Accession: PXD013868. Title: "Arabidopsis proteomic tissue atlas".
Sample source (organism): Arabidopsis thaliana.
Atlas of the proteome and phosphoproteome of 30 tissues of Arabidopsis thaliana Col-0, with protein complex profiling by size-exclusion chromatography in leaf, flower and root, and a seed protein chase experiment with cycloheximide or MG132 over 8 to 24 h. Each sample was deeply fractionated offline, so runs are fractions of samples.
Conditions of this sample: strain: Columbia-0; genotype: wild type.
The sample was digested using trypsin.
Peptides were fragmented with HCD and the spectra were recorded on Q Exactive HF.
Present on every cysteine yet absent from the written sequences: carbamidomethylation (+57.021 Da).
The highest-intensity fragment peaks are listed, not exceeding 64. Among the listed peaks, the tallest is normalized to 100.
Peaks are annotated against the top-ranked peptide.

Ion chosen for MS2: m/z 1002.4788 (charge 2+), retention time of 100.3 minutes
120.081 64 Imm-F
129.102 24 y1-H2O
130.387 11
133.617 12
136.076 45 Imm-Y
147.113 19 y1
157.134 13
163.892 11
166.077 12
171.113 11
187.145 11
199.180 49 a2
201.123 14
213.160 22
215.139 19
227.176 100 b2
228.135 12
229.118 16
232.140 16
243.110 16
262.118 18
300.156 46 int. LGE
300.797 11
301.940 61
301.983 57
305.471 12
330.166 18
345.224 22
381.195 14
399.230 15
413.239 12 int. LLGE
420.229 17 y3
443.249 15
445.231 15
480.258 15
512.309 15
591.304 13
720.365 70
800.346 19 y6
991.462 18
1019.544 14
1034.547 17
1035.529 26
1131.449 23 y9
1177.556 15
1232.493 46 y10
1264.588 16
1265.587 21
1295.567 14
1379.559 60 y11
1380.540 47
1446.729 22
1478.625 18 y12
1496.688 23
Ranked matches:
1. ILLGEVFTTDDYGCCLK	near certain, 99%
Elemental formula: C88H138N20O29S2 | Bond coverage: 8 of 16 | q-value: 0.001 | Residues the ladder does not order: L3-E5, T9-D11, Y12-C14, C15-L16